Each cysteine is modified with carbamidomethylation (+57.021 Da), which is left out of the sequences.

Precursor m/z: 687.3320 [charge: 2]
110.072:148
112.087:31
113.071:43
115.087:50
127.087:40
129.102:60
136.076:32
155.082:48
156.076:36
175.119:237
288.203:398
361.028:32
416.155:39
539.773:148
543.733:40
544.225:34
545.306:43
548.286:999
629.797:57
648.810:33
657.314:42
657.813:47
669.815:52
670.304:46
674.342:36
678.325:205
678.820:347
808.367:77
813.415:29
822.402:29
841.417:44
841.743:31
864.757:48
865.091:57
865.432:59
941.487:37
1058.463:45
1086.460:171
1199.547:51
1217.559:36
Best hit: YDHQREQELR
Match confidence: 0.99
Mods: none | Calculated monoisotopic mass: 1372.6484 Da | Precursor mass error: +0.8 ppm | Taxon: Homo sapiens | Precursor neutral mass: 1372.649 Da | Stretches of unproven order: Y1-D2, Q4-R5, Q7-E8
Peak identities:
  110.072 imm. H
  112.087 imm. R-NH3
  136.076 imm. Y
  175.119 y(1)+
  288.203 y(2)+
  416.155 b(3)+
  539.773 y(8)-NH3++
  543.733 b(8)++
  545.306 y(4)+
  548.286 y(8)++
  657.314 y(5)-NH3+
  674.342 y(5)+
  678.325 precursor-H2O++
  678.820 precursor-NH3++
  813.415 y(6)-NH3+
  941.487 y(7)-NH3+
  1058.463 a(8)+
  1086.460 b(8)+
  1199.547 b(9)+

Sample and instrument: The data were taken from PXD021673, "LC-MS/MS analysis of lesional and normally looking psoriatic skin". The sample was sourced from Homo sapiens. Sample details: material: healthy skin; clinical group: healthy volunteer. The protease here was trypsin. Precursors were fragmented using HCD; instrument: Q Exactive.